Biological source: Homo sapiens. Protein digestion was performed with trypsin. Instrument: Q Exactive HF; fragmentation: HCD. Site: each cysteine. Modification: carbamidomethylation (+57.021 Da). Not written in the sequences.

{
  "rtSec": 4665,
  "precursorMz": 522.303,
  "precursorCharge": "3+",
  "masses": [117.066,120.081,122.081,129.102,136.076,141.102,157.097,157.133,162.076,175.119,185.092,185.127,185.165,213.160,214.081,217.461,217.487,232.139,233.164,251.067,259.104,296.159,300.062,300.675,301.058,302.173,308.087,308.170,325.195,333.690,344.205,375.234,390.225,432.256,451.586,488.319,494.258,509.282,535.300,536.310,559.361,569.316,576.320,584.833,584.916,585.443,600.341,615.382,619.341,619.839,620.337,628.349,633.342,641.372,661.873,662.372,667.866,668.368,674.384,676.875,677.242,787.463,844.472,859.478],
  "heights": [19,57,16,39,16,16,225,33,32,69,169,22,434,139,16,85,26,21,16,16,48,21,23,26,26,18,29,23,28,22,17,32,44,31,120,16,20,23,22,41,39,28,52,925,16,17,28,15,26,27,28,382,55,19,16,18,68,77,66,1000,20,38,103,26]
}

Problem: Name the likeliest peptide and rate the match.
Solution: VLPSPARPFPASLGR
Match probability: 99%

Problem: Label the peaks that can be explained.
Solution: 676.875 -> y13(2+); 584.833 -> y11(2+); 185.165 -> a2; 628.349 -> y12(2+); 157.097 -> PS-CO internal; 185.092 -> PS internal; 213.160 -> b2; 451.586 -> y13(3+); 844.472 -> y8; 668.368 -> y13-NH3(2+); 175.119 -> y1; 667.866 -> y13-H2O(2+); 120.081 -> F immonium; 576.320 -> y11-NH3(2+); 536.310 -> y10(2+); 432.256 -> y4; 569.316 -> PARPF internal; 325.195 -> PAR internal; 600.341 -> y6; 620.337 -> y12-NH3(2+) M+1; 619.839 -> y12-NH3(2+); 619.341 -> y12-H2O(2+); 300.675 -> y6(2+); 509.282 -> PSPAR internal; 232.139 -> y2